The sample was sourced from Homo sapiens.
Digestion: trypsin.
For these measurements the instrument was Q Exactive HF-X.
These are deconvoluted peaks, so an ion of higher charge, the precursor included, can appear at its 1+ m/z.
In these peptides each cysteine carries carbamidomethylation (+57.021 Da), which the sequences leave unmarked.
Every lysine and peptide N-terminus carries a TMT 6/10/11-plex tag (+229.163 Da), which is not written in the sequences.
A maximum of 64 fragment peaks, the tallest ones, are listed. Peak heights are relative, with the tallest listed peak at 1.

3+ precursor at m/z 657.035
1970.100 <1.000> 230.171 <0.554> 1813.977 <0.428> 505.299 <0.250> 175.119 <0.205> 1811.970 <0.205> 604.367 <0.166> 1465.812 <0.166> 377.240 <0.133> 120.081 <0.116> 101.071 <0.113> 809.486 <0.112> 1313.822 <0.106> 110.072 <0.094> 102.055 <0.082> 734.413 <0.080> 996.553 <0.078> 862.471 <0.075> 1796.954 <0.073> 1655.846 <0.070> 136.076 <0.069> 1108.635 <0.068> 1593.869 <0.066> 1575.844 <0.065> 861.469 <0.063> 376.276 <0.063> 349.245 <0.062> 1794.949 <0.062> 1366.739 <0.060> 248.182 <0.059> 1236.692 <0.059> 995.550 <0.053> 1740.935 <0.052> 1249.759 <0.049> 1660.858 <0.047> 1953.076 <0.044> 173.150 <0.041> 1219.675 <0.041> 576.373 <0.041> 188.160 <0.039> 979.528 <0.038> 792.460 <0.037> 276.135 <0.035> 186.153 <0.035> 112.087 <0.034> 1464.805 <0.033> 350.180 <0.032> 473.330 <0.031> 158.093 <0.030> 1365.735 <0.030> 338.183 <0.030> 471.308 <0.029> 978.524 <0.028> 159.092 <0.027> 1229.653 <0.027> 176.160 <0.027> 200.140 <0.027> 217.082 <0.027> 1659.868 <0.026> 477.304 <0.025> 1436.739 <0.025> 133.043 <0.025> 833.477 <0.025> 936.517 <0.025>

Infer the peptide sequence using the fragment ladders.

The precursor is at m/z 657.035, its charge is 3+, and its neutral mass is 1968.083 Da.

y series, C-terminal end first, starting from the mass of water plus a proton (19.018):
y1 175.119: +156.101 = R
y2 338.183: +163.064 = Y
y4 809.486: +471.303 = a gap (could be K(+229.16) + N, in either order)
y? 995.550: +186.064 = a gap (could be W, or A + D, or E + G, in either order)
y? 1108.635: +113.085 = L/I
y? 1236.692: +128.057 = Q
y? 1365.735: +129.043 = E
y? 1464.805: +99.070 = V
The gap from the last y ion to the whole peptide (MH+) is 504.29, which corresponds to a gap (could be F + Q, after taking off the terminal +229.16, in either order)

b series | from N-terminus | start H+ (1.007):
b1 377.240: +376.233 = F with the terminal +229.16
b2 505.299: +128.059 = Q
b3 604.367: +99.068 = V
b5 861.469: +257.102 = a gap (could be A + W, or C(+57.02) + P, or E + Q, in either order)

Combined: FQVEQL<gap 186.064><gap 471.303>YR. These steps give only the mass of each gap. Each L may be isoleucine.

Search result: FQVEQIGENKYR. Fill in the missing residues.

186.064: GE, 186.064 by calculation
471.303: NK(tmt), 471.301 by calculation
Its calculated mass is 1968.083 Da, and the precursor gives 1968.083.

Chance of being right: 99%
Peak assignments: 101.071 (immonium Q), 102.055 (immonium E), 112.087 (immonium R-17), 120.081 (immonium F), 136.076 (immonium Y), 158.093 (y1-17), 175.119 (y1), 230.171 (whole tag), 338.183 (y2), 349.245 (a1), 377.240 (b1), 477.304 (a2), 505.299 (b2), 576.373 (a3), 604.367 (b3), 792.460 (y4-17), 809.486 (y4), 833.477 (a5), 861.469 (b5), 978.524 (y6-17), 995.550 (y6), 1108.635 (y7), 1219.675 (y8-17), 1236.692 (y8), 1365.735 (y9), 1464.805 (y10), 1575.844 (y11-17)